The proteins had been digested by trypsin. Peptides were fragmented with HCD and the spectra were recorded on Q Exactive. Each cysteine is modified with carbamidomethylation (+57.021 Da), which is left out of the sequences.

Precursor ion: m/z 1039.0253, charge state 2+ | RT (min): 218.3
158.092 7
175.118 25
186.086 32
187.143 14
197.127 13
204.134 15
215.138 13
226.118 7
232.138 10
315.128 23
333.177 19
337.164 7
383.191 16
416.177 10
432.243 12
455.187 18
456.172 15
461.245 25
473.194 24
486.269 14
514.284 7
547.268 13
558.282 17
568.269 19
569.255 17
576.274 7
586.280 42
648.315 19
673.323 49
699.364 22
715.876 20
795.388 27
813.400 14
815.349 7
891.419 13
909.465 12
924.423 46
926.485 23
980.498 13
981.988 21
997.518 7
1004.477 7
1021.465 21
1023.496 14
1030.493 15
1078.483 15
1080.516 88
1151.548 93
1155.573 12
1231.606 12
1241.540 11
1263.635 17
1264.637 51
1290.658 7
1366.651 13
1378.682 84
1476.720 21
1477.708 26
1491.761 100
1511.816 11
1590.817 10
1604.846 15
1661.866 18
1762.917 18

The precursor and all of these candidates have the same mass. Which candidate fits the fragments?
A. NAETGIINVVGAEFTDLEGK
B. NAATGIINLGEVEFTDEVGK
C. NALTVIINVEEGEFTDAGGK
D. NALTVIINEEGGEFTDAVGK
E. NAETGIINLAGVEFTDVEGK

The answer is E.

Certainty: near certain
Interpreted peaks: 158.092 a2, 186.086 b2, 204.134 y2, 315.128 b3, 333.177 y3, 416.177 b4, 432.243 y4, 455.187 b5-H2O, 456.172 b5-NH3, 473.194 b5, 547.268 y5, 558.282 a6, 568.269 b6-H2O, 569.255 b6-NH3, 576.274 y11++, 586.280 b6, 648.315 y6, 699.364 b7, 795.388 y7, 813.400 b8, 909.465 b9-NH3, 924.423 y8, 926.485 b9, 980.498 b10-NH3, 981.988 y19++, 997.518 b10, 1023.496 y9, 1030.493 prec-NH3++, 1080.516 y10, 1151.548 y11, 1264.637 y12, 1378.682 y13, 1491.761 y14, 1604.846 y15, 1661.866 y16, 1762.917 y17